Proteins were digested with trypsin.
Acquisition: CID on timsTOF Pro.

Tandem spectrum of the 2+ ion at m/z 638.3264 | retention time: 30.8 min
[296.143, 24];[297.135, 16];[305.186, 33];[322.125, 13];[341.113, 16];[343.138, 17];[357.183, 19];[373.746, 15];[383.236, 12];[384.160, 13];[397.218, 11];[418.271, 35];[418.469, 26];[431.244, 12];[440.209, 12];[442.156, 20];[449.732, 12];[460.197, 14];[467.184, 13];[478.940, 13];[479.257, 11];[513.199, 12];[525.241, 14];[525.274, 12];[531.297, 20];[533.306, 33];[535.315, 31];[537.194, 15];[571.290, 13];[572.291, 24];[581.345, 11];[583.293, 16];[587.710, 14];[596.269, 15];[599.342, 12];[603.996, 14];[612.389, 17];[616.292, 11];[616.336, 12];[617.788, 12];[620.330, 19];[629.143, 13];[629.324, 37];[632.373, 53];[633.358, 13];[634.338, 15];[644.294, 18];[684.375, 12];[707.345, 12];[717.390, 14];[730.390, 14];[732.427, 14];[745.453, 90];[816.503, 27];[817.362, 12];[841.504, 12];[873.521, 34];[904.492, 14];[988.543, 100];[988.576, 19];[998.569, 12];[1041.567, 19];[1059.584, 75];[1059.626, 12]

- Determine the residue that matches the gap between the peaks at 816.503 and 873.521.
  The gap amounts to 57.018; the matching residue is glycine (G) at residue mass 57.021.

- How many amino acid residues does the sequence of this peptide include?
  Peptide length = 13 residues.

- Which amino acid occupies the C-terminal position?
  K (lysine).

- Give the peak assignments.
  305.186 = y3; 418.271 = y4; 533.306 = y5; 632.373 = y6; 745.453 = y7; 816.503 = y8; 873.521 = y9; 988.543 = y10; 1059.584 = y11; 644.294 = b7; 1041.567 = y11-H2O; 442.156 = b5-H2O; 513.199 = b6-H2O; 629.324 = p-H2O^2; 357.183 = int. N[Deamidated]GAL

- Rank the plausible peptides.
  TDAN[Deamidated]GALVDISAK (almost certain)